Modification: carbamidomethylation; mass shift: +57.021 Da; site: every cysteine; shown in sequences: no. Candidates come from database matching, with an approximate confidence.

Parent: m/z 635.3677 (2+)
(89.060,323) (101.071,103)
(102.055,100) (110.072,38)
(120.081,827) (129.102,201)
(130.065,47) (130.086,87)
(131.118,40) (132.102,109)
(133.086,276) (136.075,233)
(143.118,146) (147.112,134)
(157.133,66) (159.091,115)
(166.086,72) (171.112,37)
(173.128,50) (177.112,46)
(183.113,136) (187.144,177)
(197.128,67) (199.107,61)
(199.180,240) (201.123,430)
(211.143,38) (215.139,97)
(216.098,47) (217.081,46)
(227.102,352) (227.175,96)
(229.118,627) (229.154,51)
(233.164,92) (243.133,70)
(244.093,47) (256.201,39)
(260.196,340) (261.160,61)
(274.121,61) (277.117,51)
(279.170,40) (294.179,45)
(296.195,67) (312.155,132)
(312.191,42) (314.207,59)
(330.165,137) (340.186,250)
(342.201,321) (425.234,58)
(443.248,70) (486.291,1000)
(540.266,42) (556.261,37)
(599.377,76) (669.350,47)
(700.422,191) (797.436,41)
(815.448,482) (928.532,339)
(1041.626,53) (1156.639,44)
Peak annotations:
147.112: y1 +K
260.196: y2 +I
486.291: y4 +PE
599.377: y5 +L
700.422: y6 +T
815.448: y7 +D
928.532: y8 +L
1041.626: y9 +I
1156.639: y10 +D
229.118: b2 +LD
342.201: b3 +I
129.102: y1-H2O
130.086: y1-NH3
797.436: y7-H2O
201.123: a2
314.207: a3
187.144: internal TL-CO
197.128: internal TL-H2O
199.107: internal PE-CO
199.180: internal IL-CO
211.143: internal LP
215.139: internal TL
217.081: internal DT
227.102: internal PE
227.175: internal IL
243.133: internal EI
294.179: internal TLP-H2O
312.155: internal LDT-H2O
312.191: internal TLP
330.165: internal LDT
340.186: internal LPE
443.248: internal ILDT
102.055: E immonium
Suggested sequence: LDILDTLPEIK (firm, 99%)
Modifications: none
Calculated mass: 1268.7228 Da
Bonds covered: 9 of 10
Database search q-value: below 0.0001
From protein: Adenylosuccinate synthetase (adssl, A0A8M1P7Y0)
Location: 375-385
Protein's organism: Danio rerio
Observed mass: 1268.721 Da

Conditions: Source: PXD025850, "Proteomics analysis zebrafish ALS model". The sample is from Danio rerio. Recorded for this sample: material: whole larvae; time: 6 days post fertilization. The enzyme used for digestion was trypsin. Acquired on Q Exactive.